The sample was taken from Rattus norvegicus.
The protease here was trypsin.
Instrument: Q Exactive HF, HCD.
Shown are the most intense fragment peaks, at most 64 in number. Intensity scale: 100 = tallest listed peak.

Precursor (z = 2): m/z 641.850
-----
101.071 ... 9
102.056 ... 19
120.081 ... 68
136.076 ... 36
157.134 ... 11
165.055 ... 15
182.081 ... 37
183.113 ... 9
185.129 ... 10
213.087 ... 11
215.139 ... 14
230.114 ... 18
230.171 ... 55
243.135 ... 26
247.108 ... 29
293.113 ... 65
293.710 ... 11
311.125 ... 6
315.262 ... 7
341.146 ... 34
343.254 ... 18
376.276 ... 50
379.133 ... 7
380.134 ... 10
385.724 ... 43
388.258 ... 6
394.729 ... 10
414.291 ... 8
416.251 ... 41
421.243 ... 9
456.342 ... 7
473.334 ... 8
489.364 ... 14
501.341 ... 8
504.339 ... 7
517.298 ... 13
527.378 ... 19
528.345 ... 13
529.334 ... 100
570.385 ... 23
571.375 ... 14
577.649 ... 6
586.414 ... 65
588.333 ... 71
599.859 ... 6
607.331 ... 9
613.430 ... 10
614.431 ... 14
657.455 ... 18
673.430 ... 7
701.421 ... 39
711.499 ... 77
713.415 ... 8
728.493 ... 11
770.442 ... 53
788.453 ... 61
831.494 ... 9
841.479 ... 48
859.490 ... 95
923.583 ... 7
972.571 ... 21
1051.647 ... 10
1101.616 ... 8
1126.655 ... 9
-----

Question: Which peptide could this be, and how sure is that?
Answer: (tmt)-WTAISALEY, firm, 99%

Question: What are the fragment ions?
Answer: 182.08 (y1); 311.13 (y2); 416.25 (b1); 517.30 (b2); 588.33 (b3); 701.42 (b4); 788.45 (b5); 859.49 (b6); 972.57 (b7); 1101.62 (b8); 293.11 (y2-H2O); 770.44 (b5-H2O); 841.48 (b6-H2O); 388.26 (a1); 831.49 (a6); 102.06 (immonium E); 136.08 (immonium Y); 230.17 (intact tag)